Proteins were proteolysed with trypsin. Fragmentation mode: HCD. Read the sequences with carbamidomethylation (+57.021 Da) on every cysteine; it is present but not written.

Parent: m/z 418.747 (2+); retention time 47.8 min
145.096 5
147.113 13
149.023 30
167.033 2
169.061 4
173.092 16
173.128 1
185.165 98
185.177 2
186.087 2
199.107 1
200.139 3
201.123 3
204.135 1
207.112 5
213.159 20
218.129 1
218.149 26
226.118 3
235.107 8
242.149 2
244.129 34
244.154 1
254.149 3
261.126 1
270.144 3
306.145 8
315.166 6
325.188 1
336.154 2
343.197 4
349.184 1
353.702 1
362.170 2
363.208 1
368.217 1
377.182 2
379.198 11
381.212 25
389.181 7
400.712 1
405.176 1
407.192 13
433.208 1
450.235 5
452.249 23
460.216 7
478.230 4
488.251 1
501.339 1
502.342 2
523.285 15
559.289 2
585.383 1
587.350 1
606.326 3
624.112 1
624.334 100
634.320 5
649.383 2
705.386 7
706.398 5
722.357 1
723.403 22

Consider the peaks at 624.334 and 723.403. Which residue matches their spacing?
The gap equals 99.069 and corresponds to valine (V), which has a residue mass of 99.068.

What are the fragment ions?
int TA-CO at 145.096, y1+ at 147.113, int TA at 173.092, a2+ at 185.165, y2-H2O+ at 200.139, y2-NH3+ at 201.123, int AY-CO at 207.112, b2+ at 213.159, y2+ at 218.149, int TAA-H2O at 226.118, int AY at 235.107, int TAA at 244.129, int AAY at 306.145, int VTAA at 343.197, int AAYA at 377.182, y3+ at 381.212, int TAAY at 407.192, y4+ at 452.249, y5+ at 523.285, y6-H2O+ at 606.326, y6+ at 624.334, y7-H2O+ at 705.386, y7+ at 723.403

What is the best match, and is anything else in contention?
{"IVTAAYAK": 0.99}